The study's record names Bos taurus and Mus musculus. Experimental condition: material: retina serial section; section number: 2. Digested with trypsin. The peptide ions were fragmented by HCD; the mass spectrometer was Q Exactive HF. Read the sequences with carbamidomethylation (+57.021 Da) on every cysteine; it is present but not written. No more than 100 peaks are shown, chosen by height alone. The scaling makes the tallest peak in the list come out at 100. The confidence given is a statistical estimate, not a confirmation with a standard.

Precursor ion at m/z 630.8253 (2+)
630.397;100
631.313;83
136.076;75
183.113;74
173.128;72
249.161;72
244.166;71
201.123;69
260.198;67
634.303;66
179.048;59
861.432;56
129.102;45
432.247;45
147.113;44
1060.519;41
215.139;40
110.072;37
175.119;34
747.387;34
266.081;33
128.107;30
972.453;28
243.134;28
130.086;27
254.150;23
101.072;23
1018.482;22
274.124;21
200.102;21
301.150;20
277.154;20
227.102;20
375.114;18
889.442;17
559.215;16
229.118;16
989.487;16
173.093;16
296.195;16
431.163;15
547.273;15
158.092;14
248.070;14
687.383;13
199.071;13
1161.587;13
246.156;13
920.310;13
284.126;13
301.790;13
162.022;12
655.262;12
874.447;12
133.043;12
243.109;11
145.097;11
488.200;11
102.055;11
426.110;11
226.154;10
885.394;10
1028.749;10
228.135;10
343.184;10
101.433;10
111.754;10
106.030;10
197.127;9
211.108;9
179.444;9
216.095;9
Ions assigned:
147.11 y1
260.20 y2
432.25 y4
547.27 y5
634.30 y6
747.39 y7
861.43 y8
989.49 y9
1060.52 y10
1161.59 y11
201.12 b2
129.10 y1-H2O
130.09 y1-NH3
972.45 y9-NH3
183.11 b2-H2O
254.15 b3-H2O
173.13 a2
244.17 a3
145.10 internal-TA-CO
173.09 internal-TA
200.10 internal-AQ
228.14 internal-NL
229.12 internal-DI
243.11 internal-QN
301.15 internal-TAQ
375.11 internal-SDGD
101.07 Imm-Q
Leading candidate: VTAQNLSDGDIK (0.99)
Elemental formula: C52H89N15O21
Calculated monoisotopic mass: 1259.6357 Da
Precursor mass error: +0.2 ppm
Explained intensity: 48%
Bond coverage: 10 of 11